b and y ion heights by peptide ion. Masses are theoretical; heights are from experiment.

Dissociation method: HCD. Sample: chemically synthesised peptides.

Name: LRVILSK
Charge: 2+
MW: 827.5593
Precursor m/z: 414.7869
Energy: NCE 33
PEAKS
147.113  68 y1+, 234.145  67 y2+, 270.192  19 b2+
298.218  9 b5++, 347.229  11 y3+, 369.261  24 b3+
460.313  4 y4+, 482.345  100 b4+, 559.381  6 y5+
595.429  98 b5+, 682.461  49 b6+
END

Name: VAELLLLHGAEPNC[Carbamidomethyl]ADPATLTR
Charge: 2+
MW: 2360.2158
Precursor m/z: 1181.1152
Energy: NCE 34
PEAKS
171.113  7 b2+, 175.119  11 y1+, 276.167  2 y2+
300.155  16 b3+, 389.251  2 y3+, 413.239  13 b4+
526.324  20 b5+, 639.408  14 b6+, 658.388  100 y6+
752.492  2 b7+, 805.373  10 y15++, 889.551  5 b8+
946.572  6 b9+, 1017.609  4 b10+, 1146.652  7 b11+
1215.579  24 y11+, 1344.621  4 y12+, 1415.658  7 y13+
1472.680  28 y14+, 1609.739  20 y15+, 1722.823  6 y16+
1835.907  3 y17+
END

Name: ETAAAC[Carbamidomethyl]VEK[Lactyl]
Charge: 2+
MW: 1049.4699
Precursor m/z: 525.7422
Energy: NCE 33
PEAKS
219.134  100 y1+, 231.098  22 b2+, 302.135  13 b3+
348.177  32 y2+, 373.172  11 b4+, 444.209  10 b5+
447.245  12 y3+
END